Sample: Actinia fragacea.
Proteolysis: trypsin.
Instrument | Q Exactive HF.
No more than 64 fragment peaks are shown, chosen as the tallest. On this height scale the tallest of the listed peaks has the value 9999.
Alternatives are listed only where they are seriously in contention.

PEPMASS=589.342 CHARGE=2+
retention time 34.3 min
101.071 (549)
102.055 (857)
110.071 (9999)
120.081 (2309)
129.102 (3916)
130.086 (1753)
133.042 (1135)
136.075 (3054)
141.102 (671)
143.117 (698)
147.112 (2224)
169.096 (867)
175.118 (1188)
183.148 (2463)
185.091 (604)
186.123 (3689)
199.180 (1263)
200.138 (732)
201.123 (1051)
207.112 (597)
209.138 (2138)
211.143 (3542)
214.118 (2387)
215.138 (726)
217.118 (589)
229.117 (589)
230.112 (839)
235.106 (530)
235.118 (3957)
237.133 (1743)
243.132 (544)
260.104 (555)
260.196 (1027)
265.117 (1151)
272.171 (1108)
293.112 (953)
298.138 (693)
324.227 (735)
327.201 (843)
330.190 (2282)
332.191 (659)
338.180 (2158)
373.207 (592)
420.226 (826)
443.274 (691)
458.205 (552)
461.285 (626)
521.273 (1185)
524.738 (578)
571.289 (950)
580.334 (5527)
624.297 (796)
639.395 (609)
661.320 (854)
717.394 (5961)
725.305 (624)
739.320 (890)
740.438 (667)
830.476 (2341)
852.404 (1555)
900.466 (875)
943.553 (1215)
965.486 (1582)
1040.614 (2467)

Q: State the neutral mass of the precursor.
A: By the relation M = (m/z − 1.00728) × 2, M is 1176.669 Da.

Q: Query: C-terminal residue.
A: K (lysine).

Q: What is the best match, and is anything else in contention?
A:
1. HPLLPVTC(cam)IK [99%]

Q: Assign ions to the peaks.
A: 110.071 immonium H; 717.394 y6; 580.334 p-H2O^2; 235.118 b2; 129.102 y1-H2O; 211.143 int. PL; 1040.614 y9; 183.148 int. PL-CO; 830.476 y7; 330.190 b3-H2O; 147.112 y1; 130.086 y1-NH3; 943.553 y8; 521.273 y4; 133.042 immonium C(cam); 201.123 int. VT; 260.196 y2; 571.289 int. PVTC(cam)I; 900.466 b8-H2O; 420.226 y3; 324.227 int. PLL; 443.274 b4-H2O; 740.438 b7-H2O; 461.285 b4; 639.395 b6-H2O; 458.205 int. PVTC(cam)

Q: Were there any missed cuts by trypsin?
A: The peptide contains none.

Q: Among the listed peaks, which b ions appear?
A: b2 and b4.